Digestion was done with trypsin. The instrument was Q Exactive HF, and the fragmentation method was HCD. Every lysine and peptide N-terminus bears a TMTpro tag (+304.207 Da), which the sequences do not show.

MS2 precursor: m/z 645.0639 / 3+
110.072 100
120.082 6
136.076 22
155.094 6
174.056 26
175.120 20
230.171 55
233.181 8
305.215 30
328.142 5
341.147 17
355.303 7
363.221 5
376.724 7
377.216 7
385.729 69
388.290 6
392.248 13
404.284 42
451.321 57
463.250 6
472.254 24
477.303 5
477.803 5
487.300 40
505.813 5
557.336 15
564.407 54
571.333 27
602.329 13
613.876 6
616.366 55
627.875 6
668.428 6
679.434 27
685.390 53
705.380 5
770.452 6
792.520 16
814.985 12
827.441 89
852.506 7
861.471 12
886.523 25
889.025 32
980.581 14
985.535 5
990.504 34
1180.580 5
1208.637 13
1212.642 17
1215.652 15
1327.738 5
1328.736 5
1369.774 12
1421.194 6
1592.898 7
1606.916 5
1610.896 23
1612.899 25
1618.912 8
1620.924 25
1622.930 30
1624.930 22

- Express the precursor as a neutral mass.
  1932.170 Da, obtained as 3 × (m/z − 1.00728).

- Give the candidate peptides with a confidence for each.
  SKEGMIDIK, probability 0.99

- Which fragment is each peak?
  305.215: whole tag, 392.248: b1, 451.321: y1, 477.303: b3++, 477.803: b3++ M+1, 505.813: b4++, 564.407: y2, 571.333: b5++, 627.875: b6++, 679.434: y3, 685.390: b7++, 792.520: y4, 980.581: y6, 1369.774: b7

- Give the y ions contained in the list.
  y1, y2, y3, y4 and y6.

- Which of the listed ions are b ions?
  b1, b3, b4, b5, b6 and b7.

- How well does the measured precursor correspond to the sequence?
  The deviation from the calculated m/z of 645.0585 is +8.4 ppm.